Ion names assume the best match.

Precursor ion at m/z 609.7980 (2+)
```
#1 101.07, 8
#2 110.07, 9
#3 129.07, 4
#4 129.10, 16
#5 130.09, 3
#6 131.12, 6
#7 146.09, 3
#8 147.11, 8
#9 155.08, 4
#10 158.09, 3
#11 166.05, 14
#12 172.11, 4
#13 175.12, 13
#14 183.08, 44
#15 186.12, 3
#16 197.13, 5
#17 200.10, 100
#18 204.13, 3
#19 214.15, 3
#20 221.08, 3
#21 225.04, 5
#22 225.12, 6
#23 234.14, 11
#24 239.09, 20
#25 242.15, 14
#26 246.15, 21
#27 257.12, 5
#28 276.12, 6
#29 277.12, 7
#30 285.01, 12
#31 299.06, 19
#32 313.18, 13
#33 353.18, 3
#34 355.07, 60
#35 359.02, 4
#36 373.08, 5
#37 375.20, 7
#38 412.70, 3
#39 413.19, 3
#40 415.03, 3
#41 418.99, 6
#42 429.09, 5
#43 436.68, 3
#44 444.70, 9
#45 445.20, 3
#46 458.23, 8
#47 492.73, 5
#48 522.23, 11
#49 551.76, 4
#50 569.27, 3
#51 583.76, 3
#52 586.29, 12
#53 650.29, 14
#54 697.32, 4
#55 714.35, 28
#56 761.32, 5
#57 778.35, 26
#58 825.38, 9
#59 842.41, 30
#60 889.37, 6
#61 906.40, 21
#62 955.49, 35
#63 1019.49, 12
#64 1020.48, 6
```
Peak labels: y1 +R 175.12; y2 +A 246.15; y3 +E 375.20; y4 +M[+15.9949] 522.23; y5 +Q 650.29; y6 +Q 778.35; y7 +Q 906.40; y8 +L 1019.49; b2 +AQ 200.10; b3 +L 313.18; y1-NH3 158.09; y4-CH4SO 458.23; y5-CH4SO 586.29; y6-CH4SO 714.35; y6-NH3 761.32; y7-CH4SO 842.41; y7-NH3 889.37; y7-H2O(2+) 444.70; y7-NH3(2+) 445.20; y8-CH4SO 955.49; b2-NH3 183.08; a2 172.11; internal QL-CO 214.15; internal QL 242.15; internal QQ 257.12; imm(Q) 101.07
Peptide call: AQLQQQM[+15.9949]EAR
Estimated probability: 99%
Mods: oxidation on M7 | Theoretical neutral mass: 1217.5823 Da | Mass error: -0.7 ppm | Intensity explained: 60% | Residues the ladder does not order: A1-Q2

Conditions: Species sampled: Saccharomycopsis capsularis. Experimental condition: strain: CBS 5064; material: cells; treatment: sporulation conditions; medium: YM agar; time: 24 days at 25 °C. The enzyme used for digestion was trypsin. For these measurements the instrument was Q Exactive. The software merged each recognised isotope cluster into one peak at charge 1.